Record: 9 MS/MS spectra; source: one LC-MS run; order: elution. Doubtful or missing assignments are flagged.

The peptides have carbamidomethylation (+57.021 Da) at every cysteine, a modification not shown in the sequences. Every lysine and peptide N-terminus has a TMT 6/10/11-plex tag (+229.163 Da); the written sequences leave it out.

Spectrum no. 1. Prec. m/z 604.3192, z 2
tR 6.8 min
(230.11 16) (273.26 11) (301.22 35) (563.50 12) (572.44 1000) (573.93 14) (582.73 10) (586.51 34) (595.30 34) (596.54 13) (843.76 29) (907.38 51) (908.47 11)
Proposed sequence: APAASM(+15.99)SATR (confidence 0.60); else none of these (confidence 0.40)
Measured neutral mass: 1206.624 Da
Peak annotations: 273.26 -> a1, 301.22 -> b1, 595.30 -> parent-H2O++, 907.38 -> y9, 908.47 -> y9 13C

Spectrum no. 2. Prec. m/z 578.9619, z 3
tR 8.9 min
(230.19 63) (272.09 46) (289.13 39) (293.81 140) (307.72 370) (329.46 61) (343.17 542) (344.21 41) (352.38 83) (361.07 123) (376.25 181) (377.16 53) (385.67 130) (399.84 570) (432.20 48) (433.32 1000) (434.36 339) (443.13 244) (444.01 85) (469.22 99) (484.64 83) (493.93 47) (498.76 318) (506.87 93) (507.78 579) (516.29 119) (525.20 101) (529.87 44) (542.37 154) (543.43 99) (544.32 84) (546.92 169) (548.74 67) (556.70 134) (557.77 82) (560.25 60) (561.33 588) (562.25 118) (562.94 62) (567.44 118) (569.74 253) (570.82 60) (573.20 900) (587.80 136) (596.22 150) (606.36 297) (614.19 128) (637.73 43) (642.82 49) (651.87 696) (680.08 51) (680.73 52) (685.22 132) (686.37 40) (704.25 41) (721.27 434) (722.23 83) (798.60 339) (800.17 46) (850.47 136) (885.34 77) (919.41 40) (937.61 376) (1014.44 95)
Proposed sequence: CSHALSECQGK (confidence 0.99)
Share of listed intensity explained: 73%; Protein: Oxysterol-binding protein (Osbpl7, A2A716); Measured neutral mass: 1733.864 Da; Order taken from the database: C1-H3
Peak annotations: 307.72 -> b3++, 343.17 -> b4++, 376.25 -> y1, 377.16 -> y1 13C, 399.84 -> b5++, 433.32 -> y2, 434.36 -> y2 13C, 443.13 -> b6++, 469.22 -> y6++, 498.76 -> b7-H2O++, 507.78 -> b7++, 561.33 -> y3, 562.25 -> y3 13C, 573.20 -> parent-H2O+++, 587.80 -> b8++, 596.22 -> b3-H2O, 614.19 -> b3, 642.82 -> b9-H2O++, 651.87 -> b9++, 685.22 -> b4, 686.37 -> b4 13C, 721.27 -> y4, 722.23 -> y4 13C, 798.60 -> b5, 850.47 -> y5, 885.34 -> b6, 919.41 -> y6-H2O, 937.61 -> y6, 1014.44 -> b7

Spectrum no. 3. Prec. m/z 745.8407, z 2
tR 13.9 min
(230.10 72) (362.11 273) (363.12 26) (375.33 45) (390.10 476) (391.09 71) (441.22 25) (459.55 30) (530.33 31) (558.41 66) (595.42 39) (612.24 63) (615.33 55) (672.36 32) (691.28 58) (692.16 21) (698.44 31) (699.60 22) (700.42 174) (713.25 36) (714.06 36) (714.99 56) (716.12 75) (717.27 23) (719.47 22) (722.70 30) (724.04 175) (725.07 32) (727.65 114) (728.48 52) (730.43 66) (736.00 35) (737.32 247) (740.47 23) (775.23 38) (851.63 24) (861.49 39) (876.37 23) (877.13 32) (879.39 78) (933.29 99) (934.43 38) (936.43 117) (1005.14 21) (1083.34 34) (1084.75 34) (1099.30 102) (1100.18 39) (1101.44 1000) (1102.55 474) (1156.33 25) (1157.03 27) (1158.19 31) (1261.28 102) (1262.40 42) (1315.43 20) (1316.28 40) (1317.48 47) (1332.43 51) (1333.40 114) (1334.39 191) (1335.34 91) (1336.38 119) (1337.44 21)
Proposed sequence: CPAGTYGYGCR (confidence 0.99)
Share of listed intensity explained: 55%; Protein: Multiple epidermal growth factor-like domains protein 10 (Megf10, Q6DIB5); Measured neutral mass: 1489.667 Da; Order taken from the database: P2-A3, C10-R11
Peak annotations: 362.11 -> a1, 390.10 -> b1, 391.09 -> b1 13C, 530.33 -> a3, 558.41 -> b3, 612.24 -> y5, 615.33 -> b4, 698.44 -> b5-H2O, 775.23 -> y6, 861.49 -> b6-H2O, 876.37 -> y7, 879.39 -> b6, 933.29 -> y8, 934.43 -> y8 13C, 936.43 -> b7, 1083.34 -> y10-H2O, 1099.30 -> b8, 1100.18 -> b8 13C, 1101.44 -> y10, 1102.55 -> y10 13C, 1156.33 -> b9

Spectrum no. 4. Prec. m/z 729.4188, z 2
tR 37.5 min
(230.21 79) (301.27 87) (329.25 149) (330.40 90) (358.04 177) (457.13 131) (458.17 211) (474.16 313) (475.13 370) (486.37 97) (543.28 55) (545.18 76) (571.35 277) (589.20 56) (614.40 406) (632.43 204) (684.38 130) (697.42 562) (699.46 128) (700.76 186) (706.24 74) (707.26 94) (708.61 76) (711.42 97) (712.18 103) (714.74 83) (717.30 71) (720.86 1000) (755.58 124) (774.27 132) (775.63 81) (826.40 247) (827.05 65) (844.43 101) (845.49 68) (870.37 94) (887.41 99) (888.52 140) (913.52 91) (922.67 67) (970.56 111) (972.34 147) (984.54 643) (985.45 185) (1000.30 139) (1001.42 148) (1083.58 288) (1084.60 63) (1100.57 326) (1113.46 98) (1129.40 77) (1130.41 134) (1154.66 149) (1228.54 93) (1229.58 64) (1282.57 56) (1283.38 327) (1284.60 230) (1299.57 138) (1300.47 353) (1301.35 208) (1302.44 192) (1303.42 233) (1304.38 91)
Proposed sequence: QQQLVSGLAER (confidence 0.99)
Share of listed intensity explained: 29%; Protein: Formin-binding protein 4 (Fnbp4, Q6ZQ03); Measured neutral mass: 1456.823 Da; Order taken from the database: L4-V5
Peak annotations: 358.04 -> b1 or y3-NH3, 458.17 -> a2, 486.37 -> b2, 545.18 -> y5, 614.40 -> b3, 632.43 -> y6, 699.46 -> a4, 826.40 -> b5, 844.43 -> y8, 845.49 -> y8 13C, 913.52 -> b6, 970.56 -> b7, 972.34 -> y9, 1083.58 -> b8, 1084.60 -> b8 13C, 1100.57 -> y10, 1154.66 -> b9, 1283.38 -> b10

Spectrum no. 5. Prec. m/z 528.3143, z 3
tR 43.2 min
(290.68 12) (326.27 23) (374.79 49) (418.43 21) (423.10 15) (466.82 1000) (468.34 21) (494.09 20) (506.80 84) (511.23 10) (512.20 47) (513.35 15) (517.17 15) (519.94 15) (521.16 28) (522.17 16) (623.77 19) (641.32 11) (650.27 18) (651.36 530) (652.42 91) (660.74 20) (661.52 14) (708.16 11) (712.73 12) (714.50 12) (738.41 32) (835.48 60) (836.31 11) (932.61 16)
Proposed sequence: GVPPAPPPPAAVQR (confidence 0.90)
Share of listed intensity explained: 81%; Protein: Potassium/sodium hyperpolarization-activated cyclic nucleotide-gated channel 1 (Hcn1, O88704); Measured neutral mass: 1581.921 Da; Order taken from the database: G1-A5, P8-R14
Peak annotations: 326.27 -> b5++, 374.79 -> b6++, 418.43 -> y8++, 466.82 -> y9++, 651.36 -> b5, 652.42 -> b5 13C, 738.41 -> y7, 835.48 -> y8, 836.31 -> y8 13C

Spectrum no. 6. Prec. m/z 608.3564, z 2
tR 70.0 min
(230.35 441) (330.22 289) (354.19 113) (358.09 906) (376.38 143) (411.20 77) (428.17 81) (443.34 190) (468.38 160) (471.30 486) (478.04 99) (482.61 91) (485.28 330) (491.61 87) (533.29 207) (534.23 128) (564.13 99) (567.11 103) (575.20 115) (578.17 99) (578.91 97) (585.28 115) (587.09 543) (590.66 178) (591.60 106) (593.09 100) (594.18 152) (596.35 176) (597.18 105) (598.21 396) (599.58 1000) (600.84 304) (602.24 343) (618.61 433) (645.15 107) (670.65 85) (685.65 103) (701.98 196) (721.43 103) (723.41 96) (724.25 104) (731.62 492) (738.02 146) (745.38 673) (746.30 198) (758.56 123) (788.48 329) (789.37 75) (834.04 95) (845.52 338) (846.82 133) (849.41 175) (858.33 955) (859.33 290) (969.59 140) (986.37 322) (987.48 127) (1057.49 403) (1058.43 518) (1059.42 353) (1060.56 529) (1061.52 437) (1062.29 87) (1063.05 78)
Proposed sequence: AGLFIYFR (confidence 0.75); else none of these (confidence 0.25)
Measured neutral mass: 1214.698 Da
Peak annotations: 330.22 -> a2, 358.09 -> b2, 443.34 -> a3, 471.30 -> b3, 485.28 -> y3, 598.21 -> y4, 599.58 -> parent-H2O++, 731.62 -> b5, 745.38 -> y5, 746.30 -> y5 13C, 858.33 -> y6, 859.33 -> y6 13C

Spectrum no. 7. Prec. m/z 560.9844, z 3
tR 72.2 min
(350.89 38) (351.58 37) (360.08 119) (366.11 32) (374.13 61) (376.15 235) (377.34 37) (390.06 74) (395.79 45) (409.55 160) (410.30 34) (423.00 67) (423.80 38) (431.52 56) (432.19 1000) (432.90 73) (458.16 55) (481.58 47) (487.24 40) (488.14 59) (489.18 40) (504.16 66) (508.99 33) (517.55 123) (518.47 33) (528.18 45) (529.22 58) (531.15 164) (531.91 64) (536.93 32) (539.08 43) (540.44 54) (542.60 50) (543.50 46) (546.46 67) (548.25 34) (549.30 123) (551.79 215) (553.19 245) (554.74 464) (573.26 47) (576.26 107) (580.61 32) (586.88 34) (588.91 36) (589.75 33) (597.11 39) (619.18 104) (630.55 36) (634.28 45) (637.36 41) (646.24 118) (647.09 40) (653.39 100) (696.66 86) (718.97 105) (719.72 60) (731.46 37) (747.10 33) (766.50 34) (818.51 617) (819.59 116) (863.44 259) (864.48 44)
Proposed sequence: QITM(+15.99)VPFDQK (confidence 0.98)
Share of listed intensity explained: 44%; Measured neutral mass: 1679.931 Da; Order taken from the database: Q1-M4, P6-F7
Peak annotations: 360.08 -> b4++, 376.15 -> y1, 377.34 -> y1 13C, 409.55 -> b5++, 432.19 -> y5++, 504.16 -> y2, 619.18 -> y3, 653.39 -> b9++ or y9-H2O++, 818.51 -> b5, 819.59 -> b5 13C, 863.44 -> y5, 864.48 -> y5 13C

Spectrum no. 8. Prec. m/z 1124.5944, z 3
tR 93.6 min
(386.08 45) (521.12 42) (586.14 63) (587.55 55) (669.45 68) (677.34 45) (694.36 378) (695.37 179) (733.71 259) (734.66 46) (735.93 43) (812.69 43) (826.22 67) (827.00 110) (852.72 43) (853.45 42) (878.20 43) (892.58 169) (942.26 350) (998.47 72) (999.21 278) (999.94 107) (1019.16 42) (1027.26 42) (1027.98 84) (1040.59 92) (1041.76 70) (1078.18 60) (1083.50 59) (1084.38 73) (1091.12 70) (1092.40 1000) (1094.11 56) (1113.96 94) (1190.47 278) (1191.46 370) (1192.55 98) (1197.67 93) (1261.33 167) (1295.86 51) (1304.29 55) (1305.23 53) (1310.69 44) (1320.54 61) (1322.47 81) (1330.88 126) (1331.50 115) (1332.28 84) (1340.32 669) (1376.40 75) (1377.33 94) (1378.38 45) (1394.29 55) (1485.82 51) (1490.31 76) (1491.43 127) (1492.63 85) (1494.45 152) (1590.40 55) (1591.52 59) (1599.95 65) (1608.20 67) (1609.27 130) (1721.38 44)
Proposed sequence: ANGNPKPTVQWMVNGEPLQSAPPNPNR (confidence 0.99)
Share of listed intensity explained: 23%; Measured neutral mass: 3370.761 Da; Order taken from the database: A1-N4, P5-K6, P7-V9, W11-N14, P17-S20, P22-N24, P25-R27
Peak annotations: 386.08 -> y3, 586.14 -> b4, 669.45 -> b9++, 677.34 -> y6-NH3, 694.36 -> y6, 695.37 -> y6 13C, 733.71 -> b10++, 998.47 -> b14++, 1027.26 -> b15++, 1040.59 -> b6, 1041.76 -> b6 13C, 1190.47 -> y11, 1304.29 -> b20++, 1330.88 -> b21-H2O++, 1590.40 -> b26-H2O++

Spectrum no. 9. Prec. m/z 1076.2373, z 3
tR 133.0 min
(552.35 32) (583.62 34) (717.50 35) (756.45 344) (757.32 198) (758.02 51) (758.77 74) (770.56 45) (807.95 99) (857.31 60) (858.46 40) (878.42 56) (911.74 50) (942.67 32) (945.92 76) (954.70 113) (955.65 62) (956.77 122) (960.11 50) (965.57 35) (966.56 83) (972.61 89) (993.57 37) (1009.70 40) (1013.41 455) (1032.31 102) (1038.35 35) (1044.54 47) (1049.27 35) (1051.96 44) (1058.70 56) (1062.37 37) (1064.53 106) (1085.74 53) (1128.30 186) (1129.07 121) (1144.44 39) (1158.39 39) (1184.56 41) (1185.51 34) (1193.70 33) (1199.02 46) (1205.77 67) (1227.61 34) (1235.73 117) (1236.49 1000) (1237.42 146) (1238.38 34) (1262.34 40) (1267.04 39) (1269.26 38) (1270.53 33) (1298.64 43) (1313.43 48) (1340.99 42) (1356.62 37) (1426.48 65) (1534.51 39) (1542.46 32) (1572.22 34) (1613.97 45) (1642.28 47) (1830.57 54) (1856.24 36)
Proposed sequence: QPM(+15.99)DLENPVSSVASQTLVLDTPPDAK (confidence 0.90)
Share of listed intensity explained: 51%; Protein: Regulator of G-protein signaling 14 (Rgs14, P97492); Measured neutral mass: 3225.690 Da; Order taken from the database: Q1-M3, L5-S10, S11-T16, L17-V18, D20-T21, P22-K26
Peak annotations: 717.50 -> b4, 756.45 -> y5, 757.32 -> y5 13C, 954.70 -> y7-H2O, 955.65 -> y7-H2O 13C, 956.77 -> b16-H2O++, 965.57 -> b16++, 972.61 -> y7, 1013.41 -> b17-H2O++, 1085.74 -> y8, 1128.30 -> b19++, 1236.49 -> b21++, 1313.43 -> y23++, 1356.62 -> b10

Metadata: The study covers Homo sapiens and Mus musculus. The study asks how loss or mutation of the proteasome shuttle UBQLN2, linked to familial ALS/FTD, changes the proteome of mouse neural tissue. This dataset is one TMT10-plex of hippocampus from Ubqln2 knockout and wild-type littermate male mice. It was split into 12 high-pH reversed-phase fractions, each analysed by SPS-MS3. Conditions of this sample: material: hippocampus; tmt channels: Ubqln2 knockout and wild type littermates mixed; method: TMT10-plex SPS-MS3, Orbitrap Fusion; fraction: 2. enzyme=trypsin. Acquired with CID fragmentation. Expect fragment mass errors of up to 0.5 m/z.